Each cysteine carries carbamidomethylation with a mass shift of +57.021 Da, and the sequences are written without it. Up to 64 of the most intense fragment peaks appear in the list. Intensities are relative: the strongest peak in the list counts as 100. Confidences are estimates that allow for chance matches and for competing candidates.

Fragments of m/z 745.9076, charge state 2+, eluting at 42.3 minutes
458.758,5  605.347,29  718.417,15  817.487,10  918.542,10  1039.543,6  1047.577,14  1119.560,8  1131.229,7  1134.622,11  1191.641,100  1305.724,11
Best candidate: WLGSETVLPVSFR
Confidence: high, 99%
Precursor error: +5.2 ppm; Explained intensity: 84%; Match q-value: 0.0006; Measured neutral mass: 1489.801 Da; Order not fixed by the main ion series: W1-L2, P9-R13
Peak assignments: [(605.347, "y(5)+"), (718.417, "y(6)+"), (817.487, "y(7)+"), (918.542, "y(8)+"), (1047.577, "y(9)+"), (1134.622, "y(10)+"), (1191.641, "y(11)+")]

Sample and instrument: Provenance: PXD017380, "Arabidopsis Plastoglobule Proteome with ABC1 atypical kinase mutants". Species: Arabidopsis thaliana. Cleavage enzyme: trypsin. Acquisition instrument: Q Exactive.